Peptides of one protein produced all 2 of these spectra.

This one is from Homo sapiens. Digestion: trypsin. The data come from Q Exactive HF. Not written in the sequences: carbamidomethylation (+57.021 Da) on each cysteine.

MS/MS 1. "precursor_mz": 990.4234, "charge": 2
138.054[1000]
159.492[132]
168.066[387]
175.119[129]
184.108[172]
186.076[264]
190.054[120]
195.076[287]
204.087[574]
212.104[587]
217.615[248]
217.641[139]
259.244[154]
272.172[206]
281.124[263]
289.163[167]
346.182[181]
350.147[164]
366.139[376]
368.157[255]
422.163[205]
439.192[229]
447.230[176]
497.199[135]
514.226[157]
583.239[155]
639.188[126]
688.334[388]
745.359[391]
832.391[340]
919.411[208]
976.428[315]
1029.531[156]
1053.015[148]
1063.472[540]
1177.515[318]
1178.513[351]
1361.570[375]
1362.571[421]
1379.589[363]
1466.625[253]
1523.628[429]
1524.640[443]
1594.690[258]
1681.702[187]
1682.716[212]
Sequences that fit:
* NPSSAGSW[Oxidation]NSGSSGPGSTGNR: 90%
Fragment annotation: 175.119 (y1) | 289.163 (y2) | 346.182 (y3) | 447.230 (y4) | 688.334 (y7) | 745.359 (y8) | 832.391 (y9) | 919.411 (y10) | 976.428 (y11) | 1063.472 (y12) | 1177.515 (y13) | 1379.589 (y14) | 1466.625 (y15) | 1523.628 (y16) | 1594.690 (y17) | 1681.702 (y18) | 212.104 (b2) | 514.226 (b6) | 1361.570 (y14-H2O) | 1362.571 (y14-NH3) | 195.076 (b2-NH3) | 281.124 (b3-H2O) | 368.157 (b4-H2O) | 439.192 (b5-H2O) | 497.199 (b6-NH3) | 583.239 (b7-H2O) | 184.108 (a2) | 1178.513 (y13+i) | 1524.640 (y16+i) | 1682.716 (y18+i)

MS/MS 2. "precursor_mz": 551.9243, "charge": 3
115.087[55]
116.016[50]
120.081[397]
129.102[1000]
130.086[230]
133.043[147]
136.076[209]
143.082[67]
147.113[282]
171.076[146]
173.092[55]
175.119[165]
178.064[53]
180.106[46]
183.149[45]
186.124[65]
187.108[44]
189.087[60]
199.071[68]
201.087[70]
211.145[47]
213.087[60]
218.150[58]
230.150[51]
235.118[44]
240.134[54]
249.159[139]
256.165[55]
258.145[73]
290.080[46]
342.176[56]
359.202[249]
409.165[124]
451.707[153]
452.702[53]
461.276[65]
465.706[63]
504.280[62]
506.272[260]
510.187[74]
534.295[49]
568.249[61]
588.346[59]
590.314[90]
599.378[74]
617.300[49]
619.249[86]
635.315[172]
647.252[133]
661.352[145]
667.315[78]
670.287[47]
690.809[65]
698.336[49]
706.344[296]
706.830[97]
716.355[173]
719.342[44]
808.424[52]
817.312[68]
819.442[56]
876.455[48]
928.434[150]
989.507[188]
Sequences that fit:
* ESSSHHP[Oxidation]GIAEFPSR: 90%
Fragment annotation: 175.119 (y1) | 359.202 (y3) | 180.106 (y3²⁺) | 506.272 (y4) | 635.315 (y5) | 706.344 (y6) | 819.442 (y7) | 876.455 (y8) | 989.507 (y9) | 719.342 (y13²⁺) | 342.176 (y3-NH3) | 617.300 (y5-H2O) | 667.315 (y12-NH3²⁺) | 199.071 (b2-H2O) | 510.187 (b5-H2O) | 647.252 (b6-H2O) | 817.312 (b8-H2O) | 409.165 (b8-H2O²⁺) | 465.706 (b9-H2O²⁺) | 189.087 (a2) | 120.081 (immonium F)

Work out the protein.
Fibrinogen alpha chain (FGA, P02671).

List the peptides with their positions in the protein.
NPSSAGSWNSGSSGPGSTGNR (288-308), ESSSHHPGIAEFPSR (559-573).

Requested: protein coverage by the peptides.
The sequence coverage is 36 of 866 residues, equal to 4%.